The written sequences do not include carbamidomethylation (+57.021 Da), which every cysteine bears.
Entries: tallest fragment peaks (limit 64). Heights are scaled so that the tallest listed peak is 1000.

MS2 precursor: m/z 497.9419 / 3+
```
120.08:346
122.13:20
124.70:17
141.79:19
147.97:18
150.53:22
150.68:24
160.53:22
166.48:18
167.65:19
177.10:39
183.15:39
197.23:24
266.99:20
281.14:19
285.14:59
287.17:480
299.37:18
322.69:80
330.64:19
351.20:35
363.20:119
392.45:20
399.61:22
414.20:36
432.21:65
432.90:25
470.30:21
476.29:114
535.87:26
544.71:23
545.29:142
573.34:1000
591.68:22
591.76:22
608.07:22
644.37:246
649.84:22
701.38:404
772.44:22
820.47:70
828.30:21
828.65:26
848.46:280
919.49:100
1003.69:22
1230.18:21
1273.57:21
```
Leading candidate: HFFLVGFAPLTSR
Reliability: very high, 99%
Formula: C73H106N18O16
Error: +0.3 ppm
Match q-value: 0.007
Protein match: Tubulin beta chain (Btub, D9YM19)
Protein positions: 257-269
Measured neutral mass: 1490.804 Da
Stretches of unproven order: H1-F2, T11-R13
Assignments: imm F (120.08), b2 (285.14), y5²⁺ (287.17), b5²⁺ (322.69), b6²⁺ (351.20), y3 (363.20), b3-H2O (414.20), b3 (432.21), y4 (476.29), b4 (545.29), y5 (573.34), b5 (644.37), b6 (701.38), a7 (820.47), b7 (848.46), b8 (919.49)

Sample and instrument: Material from Diplonema papillatum was analysed. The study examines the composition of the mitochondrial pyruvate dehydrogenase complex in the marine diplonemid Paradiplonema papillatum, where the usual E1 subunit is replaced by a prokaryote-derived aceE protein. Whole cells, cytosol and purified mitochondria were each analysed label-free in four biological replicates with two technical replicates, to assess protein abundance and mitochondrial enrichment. Recorded for this sample: strain: ATCC 50162; material: cells; medium: ocean salt medium with 1% horse serum and 0.04% yeast extract; time: late exponential phase. Protein cleavage by trypsin. Mass spectrometer: LTQ Orbitrap Elite. Fragment m/z values are singly charged equivalents where a charge could be assigned, and as recorded otherwise.